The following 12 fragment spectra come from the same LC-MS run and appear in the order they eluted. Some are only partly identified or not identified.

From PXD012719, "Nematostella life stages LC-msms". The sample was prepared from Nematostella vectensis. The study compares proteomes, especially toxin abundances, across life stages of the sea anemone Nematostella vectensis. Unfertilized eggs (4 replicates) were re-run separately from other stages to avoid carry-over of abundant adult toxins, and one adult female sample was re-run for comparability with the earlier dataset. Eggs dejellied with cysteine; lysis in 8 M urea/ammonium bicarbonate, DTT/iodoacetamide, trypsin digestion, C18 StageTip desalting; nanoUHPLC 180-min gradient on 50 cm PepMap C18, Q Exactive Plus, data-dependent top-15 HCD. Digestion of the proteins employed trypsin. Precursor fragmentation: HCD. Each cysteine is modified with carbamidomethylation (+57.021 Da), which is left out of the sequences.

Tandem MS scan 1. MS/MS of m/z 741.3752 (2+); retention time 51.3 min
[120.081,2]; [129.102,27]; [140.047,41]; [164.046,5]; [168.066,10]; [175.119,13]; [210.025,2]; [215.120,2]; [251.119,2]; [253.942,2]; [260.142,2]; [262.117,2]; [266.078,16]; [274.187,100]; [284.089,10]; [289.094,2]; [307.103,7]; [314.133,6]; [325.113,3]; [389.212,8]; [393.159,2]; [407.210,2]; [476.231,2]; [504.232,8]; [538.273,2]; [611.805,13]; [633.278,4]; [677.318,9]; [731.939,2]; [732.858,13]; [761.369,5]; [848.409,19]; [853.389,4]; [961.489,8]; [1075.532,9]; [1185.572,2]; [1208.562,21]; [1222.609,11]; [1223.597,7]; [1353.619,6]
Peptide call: KMFNLSKEDDVR
Match confidence: 0.99
Calculated monoisotopic mass: 1480.7344 Da | Species: Nematostella vectensis
Assigned peaks:
- 175.12: y1+
- 274.19: y2+
- 389.21: y3+
- 504.23: y4+
- 633.28: y5+
- 761.37: y6+
- 848.41: y7+
- 961.49: y8+
- 1075.53: y9+
- 538.27: y9++
- 1222.61: y10+
- 611.81: y10++
- 677.32: y11++
- 260.14: b2+
- 407.21: b3+
- 1208.56: b10+
- 732.86: precursor-NH3++
- 262.12: FN internal
- 393.16: MFN internal
- 120.08: immonium F

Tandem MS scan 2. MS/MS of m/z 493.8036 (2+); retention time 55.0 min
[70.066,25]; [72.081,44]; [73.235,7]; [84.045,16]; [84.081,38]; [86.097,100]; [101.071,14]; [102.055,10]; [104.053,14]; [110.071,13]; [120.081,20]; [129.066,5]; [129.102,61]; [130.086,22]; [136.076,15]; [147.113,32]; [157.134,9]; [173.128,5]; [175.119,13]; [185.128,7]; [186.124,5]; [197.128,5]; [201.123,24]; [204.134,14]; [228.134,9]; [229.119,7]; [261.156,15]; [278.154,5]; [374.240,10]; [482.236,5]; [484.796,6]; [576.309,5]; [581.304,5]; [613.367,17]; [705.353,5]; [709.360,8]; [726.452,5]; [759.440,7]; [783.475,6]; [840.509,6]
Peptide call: RLTLELGGK
Match confidence: 0.98
Calculated monoisotopic mass: 985.5920 Da
Assigned peaks:
- 147.11: y1+
- 204.13: y2+
- 261.16: y3+
- 374.24: y4+
- 613.37: b5+
- 726.45: b6+
- 783.48: b7+
- 129.10: y1-H2O+
- 130.09: y1-NH3+
- 186.12: y2-H2O+
- 484.80: precursor-H2O++
- 228.13: LGG internal
- 84.05: immonium E-H2O
- 84.08: immonium K-NH3
- 86.10: immonium L/I
- 102.06: immonium E

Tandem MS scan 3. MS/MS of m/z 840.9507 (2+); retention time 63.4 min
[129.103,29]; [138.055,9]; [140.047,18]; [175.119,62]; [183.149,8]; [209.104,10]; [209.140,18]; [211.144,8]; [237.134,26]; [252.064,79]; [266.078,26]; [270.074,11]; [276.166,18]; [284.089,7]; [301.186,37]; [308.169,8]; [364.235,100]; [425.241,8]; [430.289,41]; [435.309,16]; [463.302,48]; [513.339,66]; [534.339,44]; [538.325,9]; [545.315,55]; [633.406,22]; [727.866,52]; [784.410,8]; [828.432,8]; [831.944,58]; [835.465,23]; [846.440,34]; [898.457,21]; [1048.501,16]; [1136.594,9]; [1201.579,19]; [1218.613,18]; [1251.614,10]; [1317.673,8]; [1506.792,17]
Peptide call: LLHVAVSDVSDDVRR
Match confidence: 0.90
Calculated monoisotopic mass: 1679.8955 Da
Assigned peaks:
- 175.12: y1+
- 430.29: y3+
- 545.32: y4+
- 846.44: y7+
- 1048.50: y9+
- 1218.61: y11+
- 1317.67: y12+
- 727.87: y13++
- 784.41: y14++
- 364.24: b3+
- 463.30: b4+
- 534.34: b5+
- 633.41: b6+
- 835.47: b8+
- 1136.59: b11+
- 1251.61: b12+
- 1506.79: b14+
- 828.43: y7-H2O+
- 1201.58: y11-NH3+
- 435.31: a4+
- 831.94: precursor-H2O++
- 209.14: HV-CO internal
- 237.13: HV internal
- 308.17: HVA internal

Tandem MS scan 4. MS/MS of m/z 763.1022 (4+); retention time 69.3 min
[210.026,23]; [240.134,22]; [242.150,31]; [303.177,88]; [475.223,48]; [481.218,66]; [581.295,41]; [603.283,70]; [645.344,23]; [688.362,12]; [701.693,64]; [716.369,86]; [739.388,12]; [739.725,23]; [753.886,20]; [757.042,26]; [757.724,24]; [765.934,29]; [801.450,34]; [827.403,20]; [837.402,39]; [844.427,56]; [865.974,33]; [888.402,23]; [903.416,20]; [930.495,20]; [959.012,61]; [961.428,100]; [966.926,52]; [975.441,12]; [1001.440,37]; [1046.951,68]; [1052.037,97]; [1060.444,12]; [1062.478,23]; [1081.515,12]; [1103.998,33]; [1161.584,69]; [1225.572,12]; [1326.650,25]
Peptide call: KQFACNGTVVDHPEYGECIQLQGDQR
Match confidence: 0.90
Calculated monoisotopic mass: 3048.3818 Da | Species: Nematostella vectensis
Assigned peaks:
- 303.18: y2+
- 475.22: y4+
- 603.28: y5+
- 716.37: y6+
- 844.43: y7+
- 966.93: b17++
- 1046.95: b18++
- 827.40: y7-NH3+
- 240.13: b2-NH3+

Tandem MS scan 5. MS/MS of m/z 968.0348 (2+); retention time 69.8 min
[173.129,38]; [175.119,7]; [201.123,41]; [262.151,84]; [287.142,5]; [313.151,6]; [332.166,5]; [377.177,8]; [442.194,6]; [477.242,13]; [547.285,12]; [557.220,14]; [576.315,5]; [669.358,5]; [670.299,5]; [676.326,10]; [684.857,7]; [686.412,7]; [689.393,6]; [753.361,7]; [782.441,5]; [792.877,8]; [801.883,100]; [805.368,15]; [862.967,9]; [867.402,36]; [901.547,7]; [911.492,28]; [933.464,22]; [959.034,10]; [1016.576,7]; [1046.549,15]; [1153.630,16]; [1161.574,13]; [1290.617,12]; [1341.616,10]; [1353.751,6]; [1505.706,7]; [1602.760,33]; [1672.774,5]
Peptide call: IPGGKESIHDIVLVGGSTR
Match confidence: 0.99
Calculated monoisotopic mass: 1934.0585 Da | Species: Nematostella vectensis
Assigned peaks:
- 175.12: y1+
- 477.24: y5+
- 576.32: y6+
- 689.39: y7+
- 901.55: y9+
- 1016.58: y10+
- 1153.63: y11+
- 1353.75: y13+
- 862.97: y17++
- 911.49: y18++
- 669.36: b7+
- 782.44: b8+
- 959.03: precursor-H2O++

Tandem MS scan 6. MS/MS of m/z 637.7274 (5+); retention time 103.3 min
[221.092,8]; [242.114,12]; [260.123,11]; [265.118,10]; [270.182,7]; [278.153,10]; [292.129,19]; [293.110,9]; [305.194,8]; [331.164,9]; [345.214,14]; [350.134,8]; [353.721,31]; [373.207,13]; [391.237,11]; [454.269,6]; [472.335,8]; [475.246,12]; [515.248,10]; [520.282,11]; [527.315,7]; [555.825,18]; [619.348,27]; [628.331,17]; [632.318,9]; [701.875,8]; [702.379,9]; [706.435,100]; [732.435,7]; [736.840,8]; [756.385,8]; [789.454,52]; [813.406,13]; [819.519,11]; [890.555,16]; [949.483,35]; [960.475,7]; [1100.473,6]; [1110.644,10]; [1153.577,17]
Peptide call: TTGIVMDSGDGVTHTVPIYEGYALPHAILR as its M+1 isotope
Match confidence: 0.55
Next best: TTGVVFDSGDGVSHNVPIYEGYALPHAILR - 0.35
Another sequence also explains some of the peaks.
Assigned peaks for the leading candidate:
- 305.19: y5++
- 706.44: y6+
- 353.72: y6++
- 819.52: y7+
- 890.56: y8+
- 527.32: y9++
- 1110.64: y10+
- 555.83: y10++
- 701.88: y12++
- 260.12: b3+
- 373.21: b4+
- 736.84: b15++
- 345.21: y6-NH3++
- 242.11: b3-H2O+
- 454.27: b5-H2O+
- 221.09: GY internal
- 265.12: YE-CO internal
- 270.18: GIV internal
- 292.13: GYA internal
- 293.11: YE internal
- 350.13: YEG internal
- 702.38: y12++ M+1

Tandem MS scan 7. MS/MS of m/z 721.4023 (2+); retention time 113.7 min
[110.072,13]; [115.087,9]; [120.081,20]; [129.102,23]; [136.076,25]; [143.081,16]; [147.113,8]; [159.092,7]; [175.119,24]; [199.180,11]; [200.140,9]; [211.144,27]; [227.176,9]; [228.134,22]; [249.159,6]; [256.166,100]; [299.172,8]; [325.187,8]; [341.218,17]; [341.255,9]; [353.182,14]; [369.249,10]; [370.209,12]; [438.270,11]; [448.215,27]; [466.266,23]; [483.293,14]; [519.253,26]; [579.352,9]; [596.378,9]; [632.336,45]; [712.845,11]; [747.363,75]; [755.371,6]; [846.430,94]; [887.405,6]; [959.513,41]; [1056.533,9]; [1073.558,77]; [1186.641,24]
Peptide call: AALLNLVDLAGSER
Match confidence: 0.99
Calculated monoisotopic mass: 1440.7936 Da | Species: Nematostella vectensis
Assigned peaks:
- 175.12: y1+
- 448.22: y4+
- 519.25: y5+
- 632.34: y6+
- 747.36: y7+
- 846.43: y8+
- 959.51: y9+
- 1073.56: y10+
- 1186.64: y11+
- 143.08: b2+
- 256.17: b3+
- 369.25: b4+
- 483.29: b5+
- 596.38: b6+
- 1056.53: y10-NH3+
- 466.27: b5-NH3+
- 579.35: b6-NH3+
- 115.09: a2+
- 341.26: a4+
- 199.18: LL-CO internal
- 200.14: LN-CO internal
- 227.18: LL internal
- 228.13: LN internal
- 341.22: LLN internal

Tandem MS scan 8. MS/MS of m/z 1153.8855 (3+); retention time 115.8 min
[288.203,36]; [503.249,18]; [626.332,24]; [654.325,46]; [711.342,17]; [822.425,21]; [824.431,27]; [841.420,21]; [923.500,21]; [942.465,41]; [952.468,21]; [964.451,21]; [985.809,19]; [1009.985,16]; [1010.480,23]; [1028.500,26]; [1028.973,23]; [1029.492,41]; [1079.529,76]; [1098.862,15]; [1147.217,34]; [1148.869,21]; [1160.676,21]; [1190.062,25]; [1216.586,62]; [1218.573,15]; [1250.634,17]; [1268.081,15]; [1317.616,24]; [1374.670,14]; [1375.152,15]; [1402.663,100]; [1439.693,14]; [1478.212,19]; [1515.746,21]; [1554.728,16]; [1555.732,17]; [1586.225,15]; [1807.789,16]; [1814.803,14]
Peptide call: YPIEH[Oxidation]GIVTNWDDMEKIWHHTFYNELR
Match confidence: 0.75
Next best: YP[Oxidation]IEHGIVTNWDDMEKIWHHTFYNELR - 0.15
The site of the modification is ambiguous.
Assigned peaks for the leading candidate:
- 288.20: y2+
- 841.42: y6+
- 942.47: y7+
- 1079.53: y8+
- 1216.59: y9+
- 1402.66: y10+
- 1515.75: y11+
- 822.43: y12++
- 952.47: y14++
- 1009.99: y15++
- 1268.08: y19++
- 1317.62: y20++
- 503.25: b4+
- 1029.49: b17++
- 1010.48: y15++ M+1

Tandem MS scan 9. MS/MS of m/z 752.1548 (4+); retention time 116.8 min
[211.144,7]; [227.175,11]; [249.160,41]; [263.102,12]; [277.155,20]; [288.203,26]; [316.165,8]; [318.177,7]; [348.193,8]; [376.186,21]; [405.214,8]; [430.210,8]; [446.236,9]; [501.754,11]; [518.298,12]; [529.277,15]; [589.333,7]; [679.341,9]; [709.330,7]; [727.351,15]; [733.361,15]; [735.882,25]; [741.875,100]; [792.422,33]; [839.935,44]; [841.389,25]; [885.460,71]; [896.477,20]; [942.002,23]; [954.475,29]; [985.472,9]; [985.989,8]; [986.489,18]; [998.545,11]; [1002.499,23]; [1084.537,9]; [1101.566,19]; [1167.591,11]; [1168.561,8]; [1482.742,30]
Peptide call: YIAGLAGNNQVILPVPAFNVINGGSHAGNK
Match confidence: 0.99
Calculated monoisotopic mass: 3004.5883 Da
Assigned peaks:
- 318.18: y3+
- 727.35: y8+
- 841.39: y9+
- 954.48: y10+
- 1167.59: y12+
- 1482.74: y15+
- 741.88: y15++
- 839.94: y17++
- 896.48: y18++
- 277.16: b2+
- 348.19: b3+
- 405.21: b4+
- 518.30: b5+
- 589.33: b6+
- 1002.50: b10+
- 1101.57: b11+
- 709.33: y8-H2O+
- 733.36: y15-NH3++
- 985.47: b10-NH3+
- 1084.54: b11-NH3+
- 249.16: a2+
- 211.14: LP internal
- 227.18: IL internal
- 316.17: PAF internal
- 430.21: PAFN internal
- 529.28: PAFNV internal

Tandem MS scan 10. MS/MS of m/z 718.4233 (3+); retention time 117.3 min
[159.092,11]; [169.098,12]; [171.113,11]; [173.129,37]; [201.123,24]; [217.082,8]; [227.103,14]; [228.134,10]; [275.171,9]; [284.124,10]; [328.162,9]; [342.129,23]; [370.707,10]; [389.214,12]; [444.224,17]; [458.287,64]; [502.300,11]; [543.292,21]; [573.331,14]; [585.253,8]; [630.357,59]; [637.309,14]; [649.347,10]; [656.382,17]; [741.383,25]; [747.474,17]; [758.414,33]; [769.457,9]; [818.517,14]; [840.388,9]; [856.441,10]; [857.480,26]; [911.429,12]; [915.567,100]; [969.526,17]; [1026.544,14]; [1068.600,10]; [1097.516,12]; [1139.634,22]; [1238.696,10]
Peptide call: AVGPEITKTELVPAFQVLLK
Match confidence: 0.90
Calculated monoisotopic mass: 2152.2507 Da | Species: Nematostella vectensis
Assigned peaks:
- 747.47: y6+
- 818.52: y7+
- 915.57: y8+
- 458.29: y8++
- 171.11: b2+
- 228.13: b3+
- 1026.54: b10+
- 1139.63: b11+
- 1238.70: b12+
- 284.12: GPE internal
- 444.22: PAFQ internal
- 543.29: PAFQV internal
- 656.38: PAFQVL internal

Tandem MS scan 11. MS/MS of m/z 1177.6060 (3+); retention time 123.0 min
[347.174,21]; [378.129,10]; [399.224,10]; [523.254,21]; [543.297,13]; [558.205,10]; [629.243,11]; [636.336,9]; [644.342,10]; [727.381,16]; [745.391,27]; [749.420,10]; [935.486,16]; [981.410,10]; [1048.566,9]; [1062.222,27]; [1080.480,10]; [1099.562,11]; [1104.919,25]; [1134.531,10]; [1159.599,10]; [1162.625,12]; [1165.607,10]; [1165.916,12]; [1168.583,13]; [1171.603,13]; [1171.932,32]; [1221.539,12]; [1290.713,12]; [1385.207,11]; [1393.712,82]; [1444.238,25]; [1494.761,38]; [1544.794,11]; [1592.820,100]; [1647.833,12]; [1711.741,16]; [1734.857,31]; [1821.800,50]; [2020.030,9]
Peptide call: MSKPVTTPEEIAQVATISANGDKNIGELISSAMK
Match confidence: 0.90
Calculated monoisotopic mass: 3529.8008 Da | Species: Nematostella vectensis
Assigned peaks:
- 523.25: y5+
- 636.34: y6+
- 749.42: y7+
- 935.49: y9+
- 1048.57: y10+
- 1290.71: y12+
- 1647.83: y16+
- 1734.86: y17+
- 2020.03: y20+
- 1159.60: y23++
- 1393.71: y27++
- 1444.24: y28++
- 1494.76: y29++
- 1592.82: y31++
- 1062.22: y31+++
- 1104.92: y32+++
- 347.17: b3+
- 543.30: b5+
- 644.34: b6+
- 745.39: b7+
- 1385.21: y27-NH3++
- 727.38: b7-H2O+
- 1171.60: precursor-H2O+++
- 1171.93: precursor-NH3+++
- 399.22: PVTT internal

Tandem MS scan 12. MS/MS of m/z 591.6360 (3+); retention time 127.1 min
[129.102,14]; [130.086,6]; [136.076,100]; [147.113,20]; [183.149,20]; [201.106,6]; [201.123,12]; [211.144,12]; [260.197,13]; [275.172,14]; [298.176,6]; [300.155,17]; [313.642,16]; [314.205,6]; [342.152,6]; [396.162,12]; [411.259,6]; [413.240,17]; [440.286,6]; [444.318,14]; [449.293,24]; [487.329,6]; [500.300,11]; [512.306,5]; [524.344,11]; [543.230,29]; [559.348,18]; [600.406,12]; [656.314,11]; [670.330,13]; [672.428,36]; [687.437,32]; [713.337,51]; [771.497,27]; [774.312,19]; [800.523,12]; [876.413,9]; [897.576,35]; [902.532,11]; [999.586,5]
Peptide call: VDLNDCGPMVLDALIK
Match confidence: 0.99
Calculated monoisotopic mass: 1771.8848 Da
Assigned peaks:
- 147.11: y1+
- 260.20: y2+
- 444.32: y4+
- 559.35: y5+
- 672.43: y6+
- 771.50: y7+
- 902.53: y8+
- 999.59: y9+
- 500.30: y9++
- 774.31: b7+
- 129.10: y1-H2O+
- 130.09: y1-NH3+
- 300.16: LDA internal
- 413.24: LDAL internal